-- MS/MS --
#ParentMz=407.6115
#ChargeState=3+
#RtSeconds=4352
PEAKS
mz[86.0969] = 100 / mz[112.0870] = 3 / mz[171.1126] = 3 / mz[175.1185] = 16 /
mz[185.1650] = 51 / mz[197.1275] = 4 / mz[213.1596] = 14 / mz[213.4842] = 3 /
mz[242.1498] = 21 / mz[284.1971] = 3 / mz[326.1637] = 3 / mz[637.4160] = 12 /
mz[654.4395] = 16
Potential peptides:
1) LVAGLLPLLRR [probable, 90%]
Elemental formula: C57H105N17O12; Calculated monoisotopic mass: 1219.8129 Da; Error: -0.2 ppm; Cleavages seen: 4 of 10; Order not shown by the fragments: L1-V2, G4-L6, P7-R10
Annotated peaks:
86.10 immonium L/I
112.09 immonium R-NH3
171.11 VA internal
175.12 y1
185.17 a2
213.16 b2
242.15 AGL internal
284.20 b3
637.42 y5-NH3
654.44 y5

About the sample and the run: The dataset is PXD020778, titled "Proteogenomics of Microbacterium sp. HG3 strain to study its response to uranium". The analysed material came from Microbacterium sp. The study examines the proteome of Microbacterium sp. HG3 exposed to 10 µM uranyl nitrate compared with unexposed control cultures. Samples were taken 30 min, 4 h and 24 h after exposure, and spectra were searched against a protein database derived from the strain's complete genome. Experimental condition: strain: HG3. Digestion was done with trypsin. For these measurements the instrument was Q Exactive HF.